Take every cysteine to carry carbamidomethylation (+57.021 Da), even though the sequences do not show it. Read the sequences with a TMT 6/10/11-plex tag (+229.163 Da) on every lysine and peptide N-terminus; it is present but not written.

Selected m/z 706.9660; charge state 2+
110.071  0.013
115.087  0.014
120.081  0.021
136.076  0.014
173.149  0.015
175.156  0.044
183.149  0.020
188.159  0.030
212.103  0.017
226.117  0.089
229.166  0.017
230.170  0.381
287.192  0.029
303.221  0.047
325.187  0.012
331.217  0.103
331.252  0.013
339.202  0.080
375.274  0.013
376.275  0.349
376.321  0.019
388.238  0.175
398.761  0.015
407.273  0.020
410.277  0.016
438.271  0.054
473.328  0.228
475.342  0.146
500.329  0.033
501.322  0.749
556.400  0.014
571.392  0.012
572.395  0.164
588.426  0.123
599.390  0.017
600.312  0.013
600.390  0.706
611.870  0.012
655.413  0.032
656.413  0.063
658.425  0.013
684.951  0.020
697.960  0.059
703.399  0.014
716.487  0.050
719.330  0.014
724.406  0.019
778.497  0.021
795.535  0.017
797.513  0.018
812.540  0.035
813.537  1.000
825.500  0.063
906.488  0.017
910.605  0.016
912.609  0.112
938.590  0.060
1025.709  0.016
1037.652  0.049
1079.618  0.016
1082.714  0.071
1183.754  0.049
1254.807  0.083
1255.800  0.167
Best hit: TGLVPQLVK
P(correct): 99%
Competing matches: none close
PTMs: only the fixed ones; Elemental formula: C60[13C]8H119N13[15N]2O16; Mass error: +0.4 ppm; Intensity explained: 83%; Bonds covered: 8 of 8; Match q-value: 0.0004
Annotated peaks: 226.117 -> int. PQ | 230.170 -> tag ion | 303.221 -> a(1) | 325.187 -> int. VPQ | 331.217 -> b(1) | 339.202 -> int. PQL | 376.275 -> y(1) | 388.238 -> b(2) | 398.761 -> y(5)-NH3^2 | 407.273 -> y(5)^2 | 438.271 -> int. LVPQ | 473.328 -> a(3) | 475.342 -> y(2) | 501.322 -> b(3) | 572.395 -> a(4) | 588.426 -> y(3) | 600.390 -> b(4) | 697.960 -> prec-H2O^2 | 716.487 -> y(4) | 813.537 -> y(5) | 825.500 -> b(6) | 912.609 -> y(6) | 938.590 -> b(7) | 1037.652 -> b(8) | 1082.714 -> y(8)

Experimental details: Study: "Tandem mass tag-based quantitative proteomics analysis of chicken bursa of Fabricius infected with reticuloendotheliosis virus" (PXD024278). Biological source: Gallus gallus. Sample details: strain: specific-pathogen-free chicken; material: bursa of Fabricius; fraction: 5. Proteolytic enzyme: trypsin. Instrument: Q Exactive Plus; fragmentation: HCD.